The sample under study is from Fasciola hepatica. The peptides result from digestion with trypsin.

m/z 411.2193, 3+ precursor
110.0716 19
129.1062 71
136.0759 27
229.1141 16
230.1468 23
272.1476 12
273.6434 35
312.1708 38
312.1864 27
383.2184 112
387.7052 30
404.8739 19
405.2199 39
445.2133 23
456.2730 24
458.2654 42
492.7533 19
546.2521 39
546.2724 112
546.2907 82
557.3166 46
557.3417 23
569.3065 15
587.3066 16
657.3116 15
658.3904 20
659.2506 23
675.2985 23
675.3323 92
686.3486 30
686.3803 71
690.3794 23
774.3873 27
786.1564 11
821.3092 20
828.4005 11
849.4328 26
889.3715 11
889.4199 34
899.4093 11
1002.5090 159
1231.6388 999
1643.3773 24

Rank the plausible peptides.
TKLDVEYAHR
Estimated probability: 99%

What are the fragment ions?
110.0716: imm H, 136.0759: imm Y, 230.1468: b2, 273.6434: y4 2+, 383.2184: y3, 387.7052: y6 2+, 405.2199: prec-H2O 3+, 445.2133: y7 2+, 458.2654: b4, 492.7533: y8-H2O 2+, 546.2724: y4, 657.3116: y5-H2O, 675.3323: y5, 686.3803: b6, 774.3873: y6, 849.4328: b7, 889.4199: y7, 1002.5090: y8

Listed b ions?
b2, b4, b6 and b7.

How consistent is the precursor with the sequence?
Error in ppm: +0.3 (calculated m/z 411.2192).